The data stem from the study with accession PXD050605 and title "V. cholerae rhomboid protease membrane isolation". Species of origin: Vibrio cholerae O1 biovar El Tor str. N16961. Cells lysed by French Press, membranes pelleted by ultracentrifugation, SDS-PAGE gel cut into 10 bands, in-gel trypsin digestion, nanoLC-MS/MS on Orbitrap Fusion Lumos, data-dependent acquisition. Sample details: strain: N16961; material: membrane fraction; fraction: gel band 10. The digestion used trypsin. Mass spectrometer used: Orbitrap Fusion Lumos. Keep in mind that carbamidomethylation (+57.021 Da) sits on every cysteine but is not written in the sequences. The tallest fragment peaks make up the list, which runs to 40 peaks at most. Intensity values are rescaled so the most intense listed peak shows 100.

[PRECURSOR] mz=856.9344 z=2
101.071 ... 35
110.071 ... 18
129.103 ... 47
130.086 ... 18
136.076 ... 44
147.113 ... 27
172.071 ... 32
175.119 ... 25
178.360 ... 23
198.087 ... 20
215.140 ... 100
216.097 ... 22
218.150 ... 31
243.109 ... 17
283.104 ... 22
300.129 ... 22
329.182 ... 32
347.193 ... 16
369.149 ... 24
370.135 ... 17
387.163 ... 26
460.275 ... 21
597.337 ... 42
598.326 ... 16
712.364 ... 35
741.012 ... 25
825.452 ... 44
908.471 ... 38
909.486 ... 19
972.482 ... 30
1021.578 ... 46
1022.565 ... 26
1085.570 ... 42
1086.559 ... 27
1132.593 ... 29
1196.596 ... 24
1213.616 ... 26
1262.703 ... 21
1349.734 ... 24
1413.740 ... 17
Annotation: 147.113 = y1; 218.150 = y2; 347.193 = y3; 460.275 = y4; 597.337 = y5; 712.364 = y6; 825.452 = y7; 972.482 = y8; 1085.570 = y9; 1213.616 = y10; 1413.740 = y12; 172.071 = b2; 300.129 = b3; 387.163 = b4; 129.103 = y1-H2O; 130.086 = y1-NH3; 329.182 = y3-H2O; 1196.596 = y10-NH3; 1262.703 = y11-CH4SO; 1349.734 = y12-CH4SO; 283.104 = b3-NH3; 369.149 = b4-H2O; 370.135 = b4-NH3; 198.087 = internal QS-H2O; 216.097 = internal QS; 243.109 = internal NQ; 101.071 = immonium Q; 110.071 = immonium H
Peptide: GNQSLQLM(+15.99)IDHLEAK [secure]
Mods: oxidation on M8
Formula: C72H121N21O25S
Error: -1.2 ppm
Matched intensity: 64%
Backbone bonds with an ion: 13 of 14
Organism: Vibrio cholerae
Neutral mass: 1711.854 Da